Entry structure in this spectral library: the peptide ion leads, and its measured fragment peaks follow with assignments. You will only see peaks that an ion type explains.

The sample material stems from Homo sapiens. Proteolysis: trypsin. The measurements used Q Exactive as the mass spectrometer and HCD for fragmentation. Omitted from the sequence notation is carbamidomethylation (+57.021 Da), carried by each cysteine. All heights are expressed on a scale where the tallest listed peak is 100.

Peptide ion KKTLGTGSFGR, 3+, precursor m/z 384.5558
523.261 100 y5 / 129.102 80 b2^2+ /
379.208 77 y3 / 232.140 57 y2 /
466.239 54 y4 / 120.081 42 imm. F /
175.119 34 y1 / 158.092 15 y1-NH3 /
681.330 12 y7 / 624.310 12 y6 /
215.113 11 y2-NH3 / 663.317 10 y7-H2O /
190.107 10 y3^2+ / 505.250 10 y5-H2O /
253.129 10 y5-H2O^2+
How sure: 99%

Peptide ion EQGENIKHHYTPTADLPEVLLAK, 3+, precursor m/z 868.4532
1266.729 100 y12 / 769.480 63 y7 /
862.451 51 precursor-H2O^3+ / 918.439 45 b8-H2O /
660.309 45 b11-H2O^2+ / 129.102 44 y1-H2O /
1080.511 36 b19^2+ / 110.071 32 imm. H /
1031.484 31 b18^2+ M+1 / 917.938 31 b16^2+ /
1367.785 30 y13 / 218.150 30 y2 /
908.932 27 b16-H2O^2+ / 633.868 27 y12^2+ /
147.113 27 y1 / 136.075 24 imm. Y /
669.314 24 b11^2+ / 882.564 24 y8 /
609.785 23 b10-H2O^2+ / 1068.629 23 y10 /
240.097 23 b2-H2O / 1173.628 23 y21^2+ /
1030.984 23 b18^2+ / 1319.615 23 b11-H2O /
997.589 20 y9 / 1169.679 19 y11 /
130.086 19 y1-NH3 / 199.108 18 int. TP /
331.233 18 y3 / 852.388 17 b15-H2O^2+ /
1337.622 16 b11
How sure: 99%

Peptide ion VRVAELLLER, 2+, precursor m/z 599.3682
175.119 100 y1 / 942.559 91 y8 /
239.150 63 b2-NH3 / 1023.617 59 b9 /
781.490 56 b7 / 843.491 48 y7 /
894.574 32 b8 / 643.412 32 y5 /
668.406 26 b6 / 995.623 25 a9 /
555.323 22 b5 / 256.176 17 b2 /
772.454 17 y6 / 590.856 16 precursor-NH3^2+ /
541.321 15 y9-NH3^2+ / 1081.635 13 y9-NH3 /
287.134 13 y2-NH3 / 866.578 13 a8 /
102.055 12 imm. E / 753.495 11 a7 /
400.218 10 y3-NH3 / 338.218 10 b3-NH3 /
112.087 9 imm. R-NH3 / 530.331 9 y4
How sure: 99%

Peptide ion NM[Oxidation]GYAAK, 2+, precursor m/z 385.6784
129.102 100 y1-H2O / 509.271 79 y5 /
452.250 73 y4 / 147.112 69 y1 /
289.187 51 y3 / 130.086 48 y1-NH3 /
218.150 47 y2 / 292.129 33 int. GYA /
262.085 19 b2 / 198.087 16 b2-CH4SO /
136.075 14 imm. Y / 592.309 12 y6-CH4SO /
200.139 9 y2-H2O / 656.307 8 y6
How sure: 99%

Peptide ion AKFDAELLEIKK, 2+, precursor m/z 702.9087
129.102 100 y1-H2O / 1205.676 45 y10 /
200.139 31 b2 / 1058.607 22 y9 /
943.580 13 y8 / 147.113 13 y1 /
275.208 10 y2 / 667.388 8 y11^2+ /
872.543 8 y7 / 130.086 7 y1-NH3 /
1017.523 7 b9 / 388.291 7 y3 /
120.081 7 imm. F / 347.207 7 b3 /
743.500 7 y6 / 517.334 6 y4 /
630.419 5 y5 / 462.234 5 b4 /
1130.609 4 b10 / 183.113 4 b2-NH3 /
594.336 4 y10-H2O^2+ / 888.480 4 b8 /
329.198 4 b3-H2O / 242.186 4 int. IK /
1187.663 4 y10-H2O / 775.399 4 b7 /
603.342 3 y10^2+ / 356.217 3 int. ELL
How sure: 99%

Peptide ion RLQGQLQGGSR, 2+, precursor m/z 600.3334
591.819 100 precursor-NH3^2+ / 175.119 20 y1 /
1043.556 18 y10 / 824.471 13 b7 /
591.326 13 precursor-H2O^2+ / 930.473 9 y9 /
359.167 8 y4-NH3 / 696.414 8 b6 /
158.092 7 y1-NH3 / 1025.546 7 b10 /
112.087 7 imm. R-NH3 / 802.414 6 y8 /
157.108 6 y1-H2O / 583.329 6 b5 /
997.550 5 a10 / 881.495 5 b8 /
245.124 5 y2-NH3 / 938.519 4 b9
How sure: 99%